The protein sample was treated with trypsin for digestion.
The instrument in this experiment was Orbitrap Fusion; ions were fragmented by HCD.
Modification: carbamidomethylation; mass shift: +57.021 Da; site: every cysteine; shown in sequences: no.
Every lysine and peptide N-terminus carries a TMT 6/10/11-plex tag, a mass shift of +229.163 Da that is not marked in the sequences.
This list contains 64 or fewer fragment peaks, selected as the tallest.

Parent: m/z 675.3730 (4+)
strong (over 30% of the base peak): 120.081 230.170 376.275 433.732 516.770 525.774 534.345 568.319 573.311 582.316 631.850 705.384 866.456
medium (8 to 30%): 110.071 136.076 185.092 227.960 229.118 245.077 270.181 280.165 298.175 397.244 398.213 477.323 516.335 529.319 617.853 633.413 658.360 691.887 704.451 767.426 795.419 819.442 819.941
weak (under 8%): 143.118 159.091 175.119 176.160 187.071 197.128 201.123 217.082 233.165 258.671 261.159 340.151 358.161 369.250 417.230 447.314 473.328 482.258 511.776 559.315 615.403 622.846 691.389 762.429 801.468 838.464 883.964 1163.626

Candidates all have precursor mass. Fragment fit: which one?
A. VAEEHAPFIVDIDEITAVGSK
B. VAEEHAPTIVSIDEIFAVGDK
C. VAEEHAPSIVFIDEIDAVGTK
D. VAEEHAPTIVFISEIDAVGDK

VAEEHAPSIVFIDEIDAVGTK, candidate C.

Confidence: very strong
Fragment assignments: 110.071 imm H, 120.081 imm F, 185.092 internal-PS, 187.071 internal-DA, 201.123 internal-SI, 217.082 internal-DE-CO, 229.118 internal-ID, 230.170 whole tag, 233.165 internal-FI-CO, 245.077 internal-DE, 258.671 y3-H2O^2, 261.159 internal-FI, 280.165 internal-PSI-H2O, 298.175 internal-PSI, 340.151 internal-IDE-H2O, 358.161 internal-IDE, 376.275 y1, 397.244 internal-PSIV, 398.213 b5^2, 433.732 b6^2, 477.323 y2, 482.258 b7^2, 516.335 y3-H2O, 516.770 b8-H2O^2, 525.774 b8^2, 529.319 b3, 534.345 y3, 573.311 b9-H2O^2, 582.316 b9^2, 615.403 y4-H2O, 622.846 b10-H2O^2, 631.850 b10^2, 633.413 y4, 658.360 b4, 704.451 y5, 705.384 b11^2, 767.426 a5, 795.419 b5, 801.468 y6-H2O, 819.442 b13^2, 819.941 b13^2 M+1, 838.464 a6, 866.456 b6, 883.964 b14^2, 1163.626 b9